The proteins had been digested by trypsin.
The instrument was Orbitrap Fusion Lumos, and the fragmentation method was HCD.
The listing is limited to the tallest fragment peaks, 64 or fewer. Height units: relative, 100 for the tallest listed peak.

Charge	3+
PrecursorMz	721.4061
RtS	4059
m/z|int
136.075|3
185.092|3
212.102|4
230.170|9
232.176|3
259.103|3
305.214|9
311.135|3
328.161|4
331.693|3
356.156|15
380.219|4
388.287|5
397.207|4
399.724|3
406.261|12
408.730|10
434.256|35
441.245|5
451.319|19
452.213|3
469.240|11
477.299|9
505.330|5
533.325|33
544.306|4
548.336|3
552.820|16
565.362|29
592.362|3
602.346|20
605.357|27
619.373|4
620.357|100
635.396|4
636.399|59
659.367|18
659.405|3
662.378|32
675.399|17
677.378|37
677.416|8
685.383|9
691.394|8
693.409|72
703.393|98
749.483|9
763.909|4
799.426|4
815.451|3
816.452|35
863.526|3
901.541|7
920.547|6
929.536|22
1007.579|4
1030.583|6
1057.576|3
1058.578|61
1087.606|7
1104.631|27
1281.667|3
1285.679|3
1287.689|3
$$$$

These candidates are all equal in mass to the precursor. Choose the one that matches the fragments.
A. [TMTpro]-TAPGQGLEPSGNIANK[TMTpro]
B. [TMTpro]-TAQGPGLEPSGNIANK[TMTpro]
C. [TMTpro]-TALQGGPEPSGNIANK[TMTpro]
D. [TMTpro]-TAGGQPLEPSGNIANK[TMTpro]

Answer: B, [TMTpro]-TAQGPGLEPSGNIANK[TMTpro]. Series b and y, matched ions: 14 for A, 16 for B, 13 for C and 14 for D.

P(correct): 99%
Interpreted peaks: internal GPG (212.102), internal SGN (259.103), tag ion (305.214), internal PSGN (356.156), internal PGLE (397.207), b1 (406.261), y1 (451.319), internal PSGNI (469.240), b2 (477.299), y8-NH3(2+) (544.306), y2-NH3 (548.336), y8(2+) (552.820), y2 (565.362), b3 (605.357), y3-NH3 (619.373), y3 (636.399), b4 (662.378), y4 (749.483), b6-NH3 (799.426), b6 (816.452), y5 (863.526), a7 (901.541), y6 (920.547), b7 (929.536), y7 (1007.579), a8 (1030.583), b8 (1058.578), y8-NH3 (1087.606), y8 (1104.631), b11-H2O (1281.667)